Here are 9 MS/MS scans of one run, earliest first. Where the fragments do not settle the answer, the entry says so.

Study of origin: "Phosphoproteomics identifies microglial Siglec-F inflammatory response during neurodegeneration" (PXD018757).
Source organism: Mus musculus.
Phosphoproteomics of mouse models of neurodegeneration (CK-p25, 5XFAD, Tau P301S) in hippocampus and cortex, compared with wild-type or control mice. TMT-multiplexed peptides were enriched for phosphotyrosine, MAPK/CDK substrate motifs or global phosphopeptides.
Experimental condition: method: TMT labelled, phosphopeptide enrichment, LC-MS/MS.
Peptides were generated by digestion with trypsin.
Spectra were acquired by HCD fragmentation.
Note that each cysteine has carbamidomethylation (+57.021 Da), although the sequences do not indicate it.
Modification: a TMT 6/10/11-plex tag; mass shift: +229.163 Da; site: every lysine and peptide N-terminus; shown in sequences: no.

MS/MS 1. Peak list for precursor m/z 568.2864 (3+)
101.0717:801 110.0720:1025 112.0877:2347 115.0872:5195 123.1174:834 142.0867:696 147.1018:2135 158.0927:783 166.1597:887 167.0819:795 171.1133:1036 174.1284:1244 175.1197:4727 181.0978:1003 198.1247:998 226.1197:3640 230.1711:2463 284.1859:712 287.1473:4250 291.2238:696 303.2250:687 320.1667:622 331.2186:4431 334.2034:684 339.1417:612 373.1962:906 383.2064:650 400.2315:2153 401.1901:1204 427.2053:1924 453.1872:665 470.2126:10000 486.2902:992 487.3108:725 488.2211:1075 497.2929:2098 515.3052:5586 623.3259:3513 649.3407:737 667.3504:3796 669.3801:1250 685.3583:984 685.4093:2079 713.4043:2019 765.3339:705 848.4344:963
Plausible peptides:
1) TPSPTPQPTS[+79.9663]PQR, 85%
2) TPSPTPQPT[+79.9663]SPQR, 15%
Monoisotopic mass: 1701.8290 Da
Observed mass: 1701.837 Da
Identified fragments, assuming the first: b3 515.3052 | y1 175.1197 | b1 331.2186 | y6-H3PO4 667.3504 | tag ion 230.1711 | R-NH3 immonium 112.0877 | y3 400.2315 | b3-H2O 497.2929 | a5 685.4093 | b5 713.4043 | Q immonium 101.0717 | y1-NH3 158.0927 | a3 487.3108 | y6 765.3339 | a1 303.2250 | y3-NH3 383.2064

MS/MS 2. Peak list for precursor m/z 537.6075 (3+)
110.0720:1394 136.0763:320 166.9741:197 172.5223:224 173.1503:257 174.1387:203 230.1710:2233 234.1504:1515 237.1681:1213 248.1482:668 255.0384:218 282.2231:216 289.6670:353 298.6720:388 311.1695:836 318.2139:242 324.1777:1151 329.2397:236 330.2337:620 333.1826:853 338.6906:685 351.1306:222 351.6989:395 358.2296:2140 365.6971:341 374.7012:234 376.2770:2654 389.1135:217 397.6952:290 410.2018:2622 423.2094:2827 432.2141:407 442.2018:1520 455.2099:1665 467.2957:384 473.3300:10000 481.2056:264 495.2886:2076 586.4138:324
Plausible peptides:
1) QHTS[+79.9663]M[+15.9949]DLPK, 65%
2) QHT[+79.9663]SM[+15.9949]DLPK, 30%
Observed mass: 1609.801 Da
Identified fragments, assuming the first: y2 473.3300 | y1 376.2770 | tag ion 230.1710 | b1 358.2296 | b2 495.2886 | H immonium 110.0720 | y2++ 237.1681 | b4-H3PO4++ 333.1826 | b2++ 248.1482 | a1 330.2337 | b3++ 298.6720 | a2 467.2957 | b3-H2O++ 289.6670 | y3 586.4138

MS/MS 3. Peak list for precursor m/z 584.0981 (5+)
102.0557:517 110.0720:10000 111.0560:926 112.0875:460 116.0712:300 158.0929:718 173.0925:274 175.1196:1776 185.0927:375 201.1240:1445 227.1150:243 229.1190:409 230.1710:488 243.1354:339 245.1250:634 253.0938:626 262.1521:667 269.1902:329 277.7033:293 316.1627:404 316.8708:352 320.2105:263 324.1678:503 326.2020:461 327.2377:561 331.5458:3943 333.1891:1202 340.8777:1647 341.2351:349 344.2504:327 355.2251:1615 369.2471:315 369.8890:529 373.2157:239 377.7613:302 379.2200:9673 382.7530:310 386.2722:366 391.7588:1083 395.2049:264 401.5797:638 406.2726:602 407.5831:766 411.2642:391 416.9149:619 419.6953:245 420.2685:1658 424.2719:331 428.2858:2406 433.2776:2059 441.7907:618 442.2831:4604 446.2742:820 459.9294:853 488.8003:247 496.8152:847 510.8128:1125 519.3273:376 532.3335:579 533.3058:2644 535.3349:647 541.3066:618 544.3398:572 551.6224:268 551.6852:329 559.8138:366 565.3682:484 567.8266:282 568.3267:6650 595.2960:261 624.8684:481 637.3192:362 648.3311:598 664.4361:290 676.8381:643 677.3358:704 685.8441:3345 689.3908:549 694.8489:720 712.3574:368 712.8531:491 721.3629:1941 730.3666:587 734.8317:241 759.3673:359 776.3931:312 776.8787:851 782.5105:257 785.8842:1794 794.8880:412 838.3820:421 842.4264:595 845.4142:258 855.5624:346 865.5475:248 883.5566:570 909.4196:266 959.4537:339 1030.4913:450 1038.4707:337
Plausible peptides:
1) RPVVTTHDLEAPSRANS[+79.9663]QDSLASR, 95%
Monoisotopic mass: 2915.4454 Da
Observed mass: 2915.454 Da
Identified fragments: H immonium 110.0720 | b8+++ 379.2200 | b8++ 568.3267 | b6++ 442.2831 | y13-H3PO4++ 685.8441 | y5 533.3058 | b6-H2O++ 433.2776 | y14-H3PO4++ 721.3629 | y15-H3PO4++ 785.8842 | y1 175.1196 | b7+++ 340.8777 | int VT 201.1240 | y3 333.1891 | b7++ 510.8128 | b5++ 391.7588 | b10+++ 459.9294 | y4 446.2742 | y1-NH3 158.0929 | y2 262.1521 | y2-NH3 245.1250 | int HD 253.0938 | b9+++ 416.9149 | y6 648.3311 | y16-H3PO4++ 842.4264 | b6 883.5566 | b10++ 689.3908 | E immonium 102.0557 | tag ion 230.1710 | b3-NH3 565.3682 | b9++ 624.8684 | R-NH3 immonium 112.0875 | y10-H3PO4 1030.4913 | int DL 229.1190 | y3-NH3 316.1627 | int PS 185.0927 | b1 386.2722 | b8-NH3++ 559.8138 | y12-H3PO4++ 637.3192 | y7-NH3 759.3673 | b4++ 341.2351 | a6 855.5624 | int LE 243.1354 | y9-H3PO4 959.4537 | y7 776.3931 | b5-H2O++ 382.7530 | b4-NH3 664.4361 | y8-H3PO4 845.4142 | b5 782.5105 | b6-H2O 865.5475 | y13++ 734.8317

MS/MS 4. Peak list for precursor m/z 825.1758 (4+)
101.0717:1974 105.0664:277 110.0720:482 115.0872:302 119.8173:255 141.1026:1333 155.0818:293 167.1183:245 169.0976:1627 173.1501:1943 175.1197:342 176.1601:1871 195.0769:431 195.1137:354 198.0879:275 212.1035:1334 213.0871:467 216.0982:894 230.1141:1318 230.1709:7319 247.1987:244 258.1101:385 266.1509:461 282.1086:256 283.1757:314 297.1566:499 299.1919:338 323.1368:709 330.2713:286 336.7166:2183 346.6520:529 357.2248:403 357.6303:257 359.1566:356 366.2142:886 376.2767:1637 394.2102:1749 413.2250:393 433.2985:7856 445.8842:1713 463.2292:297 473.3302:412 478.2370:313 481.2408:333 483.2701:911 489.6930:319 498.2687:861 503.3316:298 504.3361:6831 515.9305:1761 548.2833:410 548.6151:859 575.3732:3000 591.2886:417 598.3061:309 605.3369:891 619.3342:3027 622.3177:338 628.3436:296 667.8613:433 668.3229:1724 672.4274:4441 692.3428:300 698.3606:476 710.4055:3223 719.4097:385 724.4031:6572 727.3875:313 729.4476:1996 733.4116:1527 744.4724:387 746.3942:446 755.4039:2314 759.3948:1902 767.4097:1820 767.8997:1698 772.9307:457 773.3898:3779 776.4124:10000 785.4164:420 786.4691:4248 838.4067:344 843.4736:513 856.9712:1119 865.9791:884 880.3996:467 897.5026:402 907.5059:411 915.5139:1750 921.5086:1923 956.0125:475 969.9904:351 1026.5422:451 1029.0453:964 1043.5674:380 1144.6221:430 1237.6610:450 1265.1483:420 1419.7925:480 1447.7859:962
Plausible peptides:
1) S[+79.9663]EGHEEKPLPPAQSQTQEGGPAAGK, 99%
Monoisotopic mass: 3296.6647 Da
Observed mass: 3296.674 Da
Identified fragments: y2 433.2985 | tag ion 230.1709 | y3 504.3361 | b9-H3PO4++ 724.4031 | y5 672.4274 | y7 786.4691 | b9++ 773.3898 | b7-H3PO4++ 619.3342 | y4 575.3732 | y5++ 336.7166 | y6 729.4476 | Q immonium 101.0717 | b9+++ 515.9305 | y8 915.5139 | int PPAQ 394.2102 | b7++ 668.3229 | b7+++ 445.8842 | y1 376.2767 | int PA 169.0976 | int GGP 212.1035 | int PA-CO 141.1026 | int QT 230.1141 | b12-H3PO4++ 856.9712 | b9-H3PO4 1447.7859 | int QS 216.0982 | int PAQ 297.1566 | H immonium 110.0720 | b6-H3PO4 880.3996 | int PPA 266.1509 | b10-H3PO4++ 772.9307 | y9-NH3 1026.5422 | b7-H3PO4 1237.6610 | b8-H3PO4++ 667.8613 | y10 1144.6221 | b10+++ 548.2833 | y8-H2O 897.5026 | int QE 258.1101 | y9 1043.5674 | int TQE 359.1566 | int PP 195.1137 | b13++ 969.9904 | b4-H3PO4 622.3177 | int PPAQS 481.2408 | b6++ 489.6930 | b8+++ 478.2370 | int GP 155.0818 | int QS-H2O 198.0879 | int PP-CO 167.1183

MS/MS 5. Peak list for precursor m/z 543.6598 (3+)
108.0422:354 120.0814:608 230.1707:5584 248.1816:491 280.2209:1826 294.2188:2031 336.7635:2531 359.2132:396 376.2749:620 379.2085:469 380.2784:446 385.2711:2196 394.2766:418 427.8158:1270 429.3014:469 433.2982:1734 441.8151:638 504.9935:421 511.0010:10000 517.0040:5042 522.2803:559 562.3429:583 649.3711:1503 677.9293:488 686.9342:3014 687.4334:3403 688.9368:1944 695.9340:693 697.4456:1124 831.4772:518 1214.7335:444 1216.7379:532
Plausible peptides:
1) KLS[+79.9663]LSEGK, 99%
Monoisotopic mass: 1627.9519 Da
Observed mass: 1627.958 Da
Identified fragments: parent-H3PO4+++ 511.0010 | tag ion 230.1707 | b3-H3PO4++ 385.2711 | b1++ 294.2188 | y2 433.2982 | y4 649.3711 | b4-H3PO4++ 441.8151 | y1 376.2749 | y3 562.3429 | y6-H3PO4 831.4772

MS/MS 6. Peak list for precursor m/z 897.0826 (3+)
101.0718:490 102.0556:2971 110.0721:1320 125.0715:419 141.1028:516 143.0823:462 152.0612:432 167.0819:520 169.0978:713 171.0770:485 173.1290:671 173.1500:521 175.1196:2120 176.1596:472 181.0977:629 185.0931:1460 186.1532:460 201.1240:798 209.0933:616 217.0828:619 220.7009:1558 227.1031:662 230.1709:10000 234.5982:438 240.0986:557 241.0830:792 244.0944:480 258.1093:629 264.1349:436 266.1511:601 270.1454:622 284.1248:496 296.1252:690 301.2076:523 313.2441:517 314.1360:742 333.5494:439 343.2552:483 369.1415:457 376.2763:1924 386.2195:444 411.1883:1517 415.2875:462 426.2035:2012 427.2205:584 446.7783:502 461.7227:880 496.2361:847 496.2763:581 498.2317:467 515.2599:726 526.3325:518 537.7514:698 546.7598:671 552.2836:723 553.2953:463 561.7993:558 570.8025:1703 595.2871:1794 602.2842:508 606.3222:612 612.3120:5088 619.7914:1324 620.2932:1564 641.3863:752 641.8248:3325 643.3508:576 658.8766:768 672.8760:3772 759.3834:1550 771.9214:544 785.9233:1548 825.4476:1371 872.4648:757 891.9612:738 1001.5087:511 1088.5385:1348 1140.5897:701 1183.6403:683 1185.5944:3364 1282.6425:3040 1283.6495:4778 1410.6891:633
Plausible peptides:
1) ARS[+79.9663]TGS[+79.9663]ASTAGAPPSELFPGPGER, 55%
2) ARS[+79.9663]T[+79.9663]GSASTAGAPPSELFPGPGER, 20%
3) ARST[+79.9663]GS[+79.9663]ASTAGAPPSELFPGPGER, 15%
Observed mass: 2688.226 Da
Identified fragments, assuming the first: tag ion 230.1709 | y6 612.3120 | y12 13C 1283.6495 | y11 1185.5944 | y12++ 641.8248 | y12 1282.6425 | E immonium 102.0556 | y1 175.1196 | b6-H3PO4++ 426.2035 | y6-NH3 595.2871 | b11-H3PO4++ 13C 620.2932 | y7 759.3834 | int PPSE 411.1883 | y10 1088.5385 | b11-H3PO4++ 619.7914 | b7-H3PO4++ 461.7227 | y8 872.4648 | int PSE 314.1360 | y5 515.2599 | int PSE-H2O 296.1252 | y14 1410.6891 | y3++ 181.0977 | int APP 266.1511 | int PSEL 427.2205 | b1 301.2076 | b3-H3PO4 526.3325 | y9 1001.5087 | int PGE 284.1248 | y5-NH3 498.2317

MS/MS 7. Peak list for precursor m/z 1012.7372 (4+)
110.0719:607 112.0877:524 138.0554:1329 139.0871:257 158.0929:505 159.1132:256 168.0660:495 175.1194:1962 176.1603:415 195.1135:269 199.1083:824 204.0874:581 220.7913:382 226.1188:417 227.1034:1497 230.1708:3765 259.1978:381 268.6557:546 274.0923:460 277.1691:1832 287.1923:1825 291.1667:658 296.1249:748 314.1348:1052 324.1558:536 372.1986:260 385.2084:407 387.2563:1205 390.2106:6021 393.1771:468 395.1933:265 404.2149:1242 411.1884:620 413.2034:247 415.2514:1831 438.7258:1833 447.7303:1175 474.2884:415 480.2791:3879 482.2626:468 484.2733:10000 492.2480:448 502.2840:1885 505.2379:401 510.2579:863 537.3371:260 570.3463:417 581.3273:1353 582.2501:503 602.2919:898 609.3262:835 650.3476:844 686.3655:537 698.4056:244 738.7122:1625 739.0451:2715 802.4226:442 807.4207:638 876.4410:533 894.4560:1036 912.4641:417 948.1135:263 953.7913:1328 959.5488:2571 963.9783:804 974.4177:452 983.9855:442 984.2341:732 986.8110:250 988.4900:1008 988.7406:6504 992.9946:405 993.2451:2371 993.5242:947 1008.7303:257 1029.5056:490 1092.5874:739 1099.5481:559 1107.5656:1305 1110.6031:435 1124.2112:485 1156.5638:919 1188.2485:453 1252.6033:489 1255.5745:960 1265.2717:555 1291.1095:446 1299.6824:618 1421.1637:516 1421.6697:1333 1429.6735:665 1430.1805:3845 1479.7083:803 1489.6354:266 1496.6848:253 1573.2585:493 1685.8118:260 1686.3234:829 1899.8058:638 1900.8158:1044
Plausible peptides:
1) GQS[+79.9663]PPESVVPEESSDVREGCLEAPQDKPDQSR, 90%
Monoisotopic mass: 4046.8934 Da
Observed mass: 4046.920 Da
Identified fragments: b3-H3PO4 484.2733 | y3 390.2106 | y6++ 480.2791 | tag ion 230.1708 | y17+++ 13C 739.0451 | y6 959.5488 | y1 175.1194 | b2 415.2514 | b1 287.1923 | y17+++ 738.7122 | int PE 227.1034 | b4-H3PO4 581.3273 | y23-NH3++ 13C 1421.6697 | y17++ 1107.5656 | a2 387.2563 | int PES 314.1348 | b7-H3PO4 894.4560 | b8-H3PO4 993.5242 | y18-NH3++ 1156.5638 | y5 602.2919 | int PPESV 510.2579 | y9++ 650.3476 | int PPESVV 609.3262 | int PE-CO 199.1083 | int PES-H2O 296.1249 | b9-H3PO4 1092.5874 | y23++ 1429.6735 | b6-H3PO4 807.4207 | int PPES 411.1884 | y9 1299.6824 | int PPE 324.1558 | R-NH3 immonium 112.0877 | y23-NH3++ 1421.1637 | y1-NH3 158.0929 | b3 582.2501 | b7-H2O 974.4177 | int DKP 570.3463 | int PQ 226.1188 | y4 505.2379 | a1 259.1978 | int PP 195.1135 | y3-H2O 372.1986 | int PESV 413.2034 | int PQDK 698.4056

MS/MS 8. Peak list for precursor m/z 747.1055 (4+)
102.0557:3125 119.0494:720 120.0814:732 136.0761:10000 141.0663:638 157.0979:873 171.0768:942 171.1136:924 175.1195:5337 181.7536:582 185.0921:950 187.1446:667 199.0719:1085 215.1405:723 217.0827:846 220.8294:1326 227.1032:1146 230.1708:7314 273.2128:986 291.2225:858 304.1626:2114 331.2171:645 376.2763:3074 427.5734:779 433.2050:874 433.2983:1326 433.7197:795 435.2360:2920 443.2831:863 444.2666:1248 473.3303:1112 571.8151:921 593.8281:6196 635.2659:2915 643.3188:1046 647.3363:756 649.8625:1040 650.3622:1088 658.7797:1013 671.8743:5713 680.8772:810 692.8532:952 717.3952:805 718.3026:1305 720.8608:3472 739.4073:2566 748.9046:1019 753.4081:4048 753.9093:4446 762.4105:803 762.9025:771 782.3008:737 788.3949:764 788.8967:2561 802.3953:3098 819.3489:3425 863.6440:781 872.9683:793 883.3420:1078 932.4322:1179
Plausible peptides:
1) QT[+79.9663]SKGEDVGYVASEITM[+15.9949]SDEER, 55%
2) QTS[+79.9663]KGEDVGYVASEITM[+15.9949]SDEER, 35%
Observed mass: 2984.393 Da
Identified fragments, assuming the first: Y immonium 136.0761 | tag ion 230.1708 | b7-H3PO4++ 593.8281 | b9-H3PO4++ 671.8743 | y1 175.1195 | b10-H3PO4++ 13C 753.9093 | b10-H3PO4++ 753.4081 | b9++ 720.8608 | y7-CH4SO 819.3489 | E immonium 102.0557 | b10++ 802.3953 | y5 635.2659 | y2 304.1626 | y6-CH4SO 718.3026 | y8-CH4SO 932.4322 | int SE-H2O 199.0719 | y7 883.3420 | int VA 171.1136 | y3 433.2050 | int VG 157.0979 | b4-H3PO4++ 443.2831 | int SE 217.0827 | y6 782.3008 | int IT 215.1405 | int IT-CO 187.1446

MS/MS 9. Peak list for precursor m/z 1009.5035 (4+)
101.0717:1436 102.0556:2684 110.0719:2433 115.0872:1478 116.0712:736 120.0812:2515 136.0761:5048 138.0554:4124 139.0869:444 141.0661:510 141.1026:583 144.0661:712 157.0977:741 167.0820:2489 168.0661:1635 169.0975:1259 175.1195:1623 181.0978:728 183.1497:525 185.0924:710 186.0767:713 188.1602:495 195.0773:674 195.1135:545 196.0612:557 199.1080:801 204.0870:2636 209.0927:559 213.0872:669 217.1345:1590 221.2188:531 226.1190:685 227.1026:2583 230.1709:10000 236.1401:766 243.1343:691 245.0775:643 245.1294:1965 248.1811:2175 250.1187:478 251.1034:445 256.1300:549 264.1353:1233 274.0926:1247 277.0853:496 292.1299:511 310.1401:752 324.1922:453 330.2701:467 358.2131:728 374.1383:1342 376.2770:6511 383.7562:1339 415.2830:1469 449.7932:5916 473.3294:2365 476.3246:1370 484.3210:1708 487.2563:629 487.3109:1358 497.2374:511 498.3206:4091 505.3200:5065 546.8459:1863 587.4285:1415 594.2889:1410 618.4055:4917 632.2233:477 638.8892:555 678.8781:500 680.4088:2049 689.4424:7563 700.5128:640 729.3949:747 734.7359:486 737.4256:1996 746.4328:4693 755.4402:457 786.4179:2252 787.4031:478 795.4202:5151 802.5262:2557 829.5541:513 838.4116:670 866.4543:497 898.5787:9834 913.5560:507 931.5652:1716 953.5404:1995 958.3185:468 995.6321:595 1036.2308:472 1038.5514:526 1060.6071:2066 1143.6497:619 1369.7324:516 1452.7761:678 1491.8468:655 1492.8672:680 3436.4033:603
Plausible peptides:
1) KLES[+79.9663]PPPSTNPFLEDETT[+79.9663]PEM[+15.9949]EELALEK, 70%
2) KLES[+79.9663]PPPSTNPFLEDET[+79.9663]TPEM[+15.9949]EELALEK, 20%
Observed mass: 4033.985 Da
Identified fragments, assuming the first: tag ion 230.1709 | b4-H3PO4 898.5787 | y4 689.4424 | y1 376.2770 | b4-H3PO4++ 449.7932 | b10++ 795.4202 | y2 505.3200 | y3 618.4055 | b10-H3PO4++ 746.4328 | b5-H3PO4++ 498.3206 | E immonium 102.0556 | int PE 227.1026 | y5 802.5262 | F immonium 120.0812 | int PS-H2O 167.0820 | b10-H2O++ 786.4179 | y7 1060.6071 | int PF 245.1294 | b6-H3PO4++ 546.8459 | y6 931.5652 | int PF-CO 217.1345 | b3++ 415.2830 | b1 587.4285 | int PPPSTN 594.2889 | y2-H2O 487.3109 | int PEM[+15.9949] 374.1383 | int PE-CO 199.1080 | b9-H2O++ 729.3949 | int PS-CO 157.0977 | int PFL 358.2131 | int PS 185.0924 | int LE 243.1343 | b10-H3PO4 1491.8468 | int ED 245.0775 | b2 700.5128 | int PFLE 487.2563 | y8-CH4SO 1143.6497 | b5-H3PO4 995.6321 | int PE-H2O 209.0927 | b8-H3PO4++ 638.8892 | int PP 195.1135 | b14++ 1038.5514 | b3 829.5541 | int PPSTN 497.2374 | y6-H2O 913.5560 | b8-H2O++ 678.8781 | int EM[+15.9949] 277.0853 | int PEM[+15.9949]EE 632.2233